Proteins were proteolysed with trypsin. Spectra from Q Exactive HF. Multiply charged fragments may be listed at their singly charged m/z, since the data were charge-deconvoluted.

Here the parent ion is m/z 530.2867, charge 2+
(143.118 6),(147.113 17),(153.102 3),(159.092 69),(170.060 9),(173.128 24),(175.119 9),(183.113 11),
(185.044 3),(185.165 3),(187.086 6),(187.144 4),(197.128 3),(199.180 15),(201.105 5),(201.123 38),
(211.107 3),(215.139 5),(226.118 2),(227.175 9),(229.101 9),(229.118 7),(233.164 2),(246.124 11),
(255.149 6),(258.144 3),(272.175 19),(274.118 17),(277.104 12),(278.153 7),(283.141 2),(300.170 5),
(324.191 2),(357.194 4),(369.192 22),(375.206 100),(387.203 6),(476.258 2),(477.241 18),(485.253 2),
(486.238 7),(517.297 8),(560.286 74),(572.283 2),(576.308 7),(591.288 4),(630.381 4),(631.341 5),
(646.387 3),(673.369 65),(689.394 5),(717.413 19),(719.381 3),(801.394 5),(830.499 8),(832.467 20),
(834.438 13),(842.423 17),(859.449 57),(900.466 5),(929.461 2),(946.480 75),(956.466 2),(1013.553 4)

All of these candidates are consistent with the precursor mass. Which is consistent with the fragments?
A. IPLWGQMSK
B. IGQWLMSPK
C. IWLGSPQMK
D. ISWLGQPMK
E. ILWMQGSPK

Answer: D

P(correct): 0.99
What each peak is: 375.206 [y3] | 946.480 [y8] | 560.286 [y5] | 159.092 [imm W] | 673.369 [y6] | 859.449 [y7] | 201.123 [b2] | 173.128 [a2] | 369.192 [b3-H2O] | 272.175 [int(WL-CO)] | 842.423 [y7-NH3] | 147.113 [y1] | 274.118 [int(SW)] | 183.113 [b2-H2O] | 246.124 [int(SW-CO)] | 229.101 [int(PM)] | 486.238 [y4-NH3] | 278.153 [y2] | 387.203 [b3] | 300.170 [int(WL)] | 201.105 [int(PM-CO)] | 357.194 [y3-H2O] | 929.461 [y8-NH3] | 485.253 [y4-H2O] | 283.141 [int(GQP)] | 226.118 [int(QP)]